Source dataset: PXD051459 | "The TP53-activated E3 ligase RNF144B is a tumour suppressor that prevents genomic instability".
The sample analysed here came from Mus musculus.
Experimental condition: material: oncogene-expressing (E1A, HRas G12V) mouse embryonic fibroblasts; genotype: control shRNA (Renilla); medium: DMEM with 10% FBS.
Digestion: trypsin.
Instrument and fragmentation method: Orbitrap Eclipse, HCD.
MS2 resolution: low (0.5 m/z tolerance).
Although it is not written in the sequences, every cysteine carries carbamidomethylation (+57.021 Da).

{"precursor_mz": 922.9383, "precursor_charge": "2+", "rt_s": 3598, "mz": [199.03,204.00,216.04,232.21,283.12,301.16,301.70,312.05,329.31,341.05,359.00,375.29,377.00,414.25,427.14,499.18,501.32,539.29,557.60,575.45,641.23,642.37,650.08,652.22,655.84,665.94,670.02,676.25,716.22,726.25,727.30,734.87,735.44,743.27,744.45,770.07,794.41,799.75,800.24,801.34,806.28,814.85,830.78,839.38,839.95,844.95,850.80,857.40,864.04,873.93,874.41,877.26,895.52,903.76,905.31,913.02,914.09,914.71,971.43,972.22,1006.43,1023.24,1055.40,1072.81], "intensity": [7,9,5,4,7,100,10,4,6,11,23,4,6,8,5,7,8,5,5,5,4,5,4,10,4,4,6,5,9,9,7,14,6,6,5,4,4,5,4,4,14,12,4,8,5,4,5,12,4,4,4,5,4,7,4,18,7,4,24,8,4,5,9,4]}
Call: ESCPTLGEGGDTGGLIPGK
How sure: almost certain, 99%
Also possible: none
PTMs: only the fixed ones
Molecular formula: C76H125N21O30S
Monoisotopic mass: 1843.8622 Da
Mass error: -0.1 ppm
Share of listed intensity explained: 45%
Cleavages seen: 8 of 18
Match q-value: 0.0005
Organism: Mus musculus
Precursor neutral mass: 1843.862 Da
Labelled peaks: 199.03 is b2-H2O, 204.00 is y2, 283.12 is y3-H2O, 301.16 is y3, 359.00 is b3-H2O, 377.00 is b3, 414.25 is y4, 641.23 is y7, 734.87 is y16++, 814.85 is y17++, 839.38 is y9-H2O, 857.40 is y9, 874.41 is b8, 971.43 is y11